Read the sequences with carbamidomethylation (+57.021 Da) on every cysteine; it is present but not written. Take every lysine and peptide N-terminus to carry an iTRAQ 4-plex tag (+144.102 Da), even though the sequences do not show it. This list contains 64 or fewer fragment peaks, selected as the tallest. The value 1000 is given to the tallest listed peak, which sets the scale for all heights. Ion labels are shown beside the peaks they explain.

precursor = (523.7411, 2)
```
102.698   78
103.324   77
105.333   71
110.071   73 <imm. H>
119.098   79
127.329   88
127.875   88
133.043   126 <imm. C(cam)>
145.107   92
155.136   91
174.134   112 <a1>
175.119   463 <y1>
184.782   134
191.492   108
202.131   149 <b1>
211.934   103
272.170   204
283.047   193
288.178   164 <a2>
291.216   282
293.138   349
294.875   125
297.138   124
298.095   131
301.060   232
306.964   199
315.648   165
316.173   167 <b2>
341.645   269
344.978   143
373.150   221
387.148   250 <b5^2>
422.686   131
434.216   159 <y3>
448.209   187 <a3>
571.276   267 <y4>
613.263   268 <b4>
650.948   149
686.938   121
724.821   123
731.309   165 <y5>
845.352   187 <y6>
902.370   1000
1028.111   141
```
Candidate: GNCHCVR
Match confidence: 99%
Molecular formula: C37[13C]3H67N16[15N]O12S2; Monoisotopic mass: 1045.4668 Da; Mass error: +0.9 ppm; Cleavages seen: 6 of 6; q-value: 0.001; From protein: A disintegrin and metallopeptidase domain 4 (Adam4, Q8CGQ2); Taxon: Mus musculus; Measured neutral mass: 1045.468 Da; Order not fixed by the main ion series: none

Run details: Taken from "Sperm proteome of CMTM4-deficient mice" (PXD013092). Sample: Mus musculus. Recorded for this sample: material: sperm; itraq mix: Cmtm4 knockout and wild type. The protein sample was treated with trypsin for digestion. Spectra were acquired on Q Exactive.